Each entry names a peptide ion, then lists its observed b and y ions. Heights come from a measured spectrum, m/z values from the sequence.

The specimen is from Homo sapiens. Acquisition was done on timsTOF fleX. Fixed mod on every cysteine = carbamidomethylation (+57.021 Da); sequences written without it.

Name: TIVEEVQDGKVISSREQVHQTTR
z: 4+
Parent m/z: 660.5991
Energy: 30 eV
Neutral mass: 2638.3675
ion 505.273: 10 "y_4"
ion 572.293: 36 "b_5"
ion 642.332: 14 "y_5"
ion 656.361: 92 "b_12 2+"
ion 664.837: 53 "y_11 2+"
ion 721.379: 100 "y_12 2+"
ion 770.913: 63 "y_13 2+"
ion 863.471: 48 "y_15 2+"
ion 920.985: 78 "y_16 2+"
ion 985.014: 65 "y_17 2+"
ion 1034.548: 48 "y_18 2+"
ion 1099.070: 99 "y_19 2+"
ion 1163.591: 60 "y_20 2+"

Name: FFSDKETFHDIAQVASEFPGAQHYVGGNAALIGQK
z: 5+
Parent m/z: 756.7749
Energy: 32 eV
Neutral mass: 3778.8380
ion 295.144: 8 "b_2"
ion 332.193: 31 "y_3"
ion 445.277: 29 "y_4"
ion 558.361: 20 "y_5"
ion 570.261: 13 "b_9 2+"
ion 595.830: 27 "y_12 2+"
ion 625.298: 19 "b_5"
ion 627.775: 25 "b_10 2+"
ion 629.398: 18 "y_6"
ion 684.317: 21 "b_11 2+"
ion 700.435: 20 "y_7"
ion 719.836: 11 "b_12 2+"
ion 728.389: 17 "y_14 2+"
ion 754.341: 8 "b_6"
ion 763.907: 39 "y_15 2+"
ion 783.865: 52 "b_13 2+"
ion 792.418: 58 "y_16 2+"
ion 814.478: 22 "y_8"
ion 833.399: 9 "b_14 2+"
ion 840.944: 100 "y_17 2+"
ion 855.388: 23 "b_7"
ion 868.918: 28 "b_15 2+"
ion 871.500: 4 "y_9"
ion 912.434: 25 "b_16 2+"
ion 914.479: 21 "y_18 2+"
ion 928.521: 15 "y_10"
ion 976.955: 40 "b_17 2+"
ion 979.000: 19 "y_19 2+"
ion 1002.457: 10 "b_8"
ion 1022.516: 21 "y_20 2+"
ion 1027.589: 16 "y_11"
ion 1050.489: 26 "b_18 2+"
ion 1058.035: 20 "y_21 2+"
ion 1139.516: 18 "b_9"
ion 1190.653: 4 "y_12"
ion 1254.543: 9 "b_10"
ion 1327.712: 14 "y_13"
ion 1389.702: 4 "y_27 2+"
ion 1566.722: 13 "b_13"

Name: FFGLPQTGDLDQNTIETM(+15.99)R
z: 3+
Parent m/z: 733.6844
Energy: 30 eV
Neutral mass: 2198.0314
ion 333.168: 20 "y_5 2+"
ion 352.166: 34 "b_3"
ion 465.250: 34 "b_4"
ion 504.743: 47 "y_8 2+"
ion 552.245: 22 "y_4"
ion 562.256: 36 "y_9 2+"
ion 665.329: 57 "y_5"
ion 676.312: 38 "y_11 2+"
ion 690.361: 36 "b_6"
ion 704.822: 37 "y_12 2+"
ion 755.346: 34 "y_13 2+"
ion 766.376: 65 "y_6"
ion 791.409: 12 "b_7"
ion 819.375: 41 "y_14 2+"
ion 848.430: 28 "b_8"
ion 867.902: 100 "y_15 2+"
ion 880.419: 27 "y_7"
ion 952.955: 40 "y_17 2+"
ion 963.457: 24 "b_9"
ion 1008.478: 12 "y_8"
ion 1076.541: 11 "b_10"
ion 1123.505: 5 "y_9"
ion 1191.568: 24 "b_11"
ion 1236.589: 18 "y_10"
ion 1319.627: 41 "b_12"
ion 1433.670: 18 "b_13"

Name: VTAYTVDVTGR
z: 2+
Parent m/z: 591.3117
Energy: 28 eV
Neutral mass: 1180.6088
ion 333.188: 40 "y_3"
ion 432.257: 22 "y_4"
ion 435.224: 23 "b_4"
ion 547.283: 26 "y_5"
ion 635.340: 27 "b_6"
ion 646.352: 30 "y_6"
ion 747.400: 100 "y_7"
ion 750.367: 9 "b_7"
ion 849.435: 15 "b_8"
ion 910.463: 45 "y_8"
ion 981.500: 56 "y_9"
ion 1082.548: 29 "y_10"

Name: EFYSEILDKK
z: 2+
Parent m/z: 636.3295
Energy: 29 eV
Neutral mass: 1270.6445
ion 275.208: 82 "y_2"
ion 390.235: 82 "y_3"
ion 440.182: 44 "b_3"
ion 503.319: 100 "y_4"
ion 527.214: 76 "b_4"
ion 616.403: 78 "y_5"
ion 745.445: 73 "y_6"
ion 769.340: 35 "b_6"
ion 832.477: 73 "y_7"
ion 882.424: 89 "b_7"
ion 995.541: 84 "y_8"

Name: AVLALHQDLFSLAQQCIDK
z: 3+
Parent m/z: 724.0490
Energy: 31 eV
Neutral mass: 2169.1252
ion 375.224: 23 "y_3"
ion 431.708: 26 "y_7 2+"
ion 531.766: 100 "y_9 2+"
ion 535.254: 30 "y_4"
ion 598.327: 74 "b_11 2+"
ion 605.300: 47 "y_10 2+"
ion 654.869: 54 "b_12 2+"
ion 663.313: 51 "y_5"
ion 733.436: 17 "b_7"
ion 791.372: 86 "y_6"
ion 848.462: 14 "b_8"
ion 862.409: 70 "y_7"
ion 908.457: 18 "y_15 2+"
ion 955.004: 49 "b_17 2+"
ion 961.547: 32 "b_9"
ion 975.493: 26 "y_8"
ion 1000.517: 38 "y_17 2+"
ion 1012.517: 18 "b_18 2+"
ion 1062.525: 29 "y_9"
ion 1108.615: 37 "b_10"
ion 1195.647: 50 "b_11"
ion 1209.593: 34 "y_10"
ion 1322.677: 33 "y_11"
ion 1379.768: 17 "b_13"

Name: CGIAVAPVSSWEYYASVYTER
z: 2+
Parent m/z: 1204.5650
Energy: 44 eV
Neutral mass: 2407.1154
ion 402.181: 93 "b_4"
ion 405.209: 100 "y_3"
ion 501.249: 75 "b_5"
ion 568.273: 21 "y_4"
ion 572.286: 85 "b_6"
ion 754.373: 52 "y_6"
ion 768.407: 62 "b_8"
ion 825.410: 73 "y_7"
ion 855.439: 79 "b_9"
ion 988.473: 36 "y_8"
ion 1257.593: 84 "b_12"
ion 1640.723: 42 "y_13"

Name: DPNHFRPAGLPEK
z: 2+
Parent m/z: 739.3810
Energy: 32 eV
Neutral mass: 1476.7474
ion 373.208: 84 "y_3"
ion 486.292: 100 "y_4"
ion 614.351: 55 "y_6"
ion 864.411: 83 "b_7"
ion 992.470: 65 "b_9"
ion 1105.554: 30 "b_10"
ion 1331.649: 68 "b_12"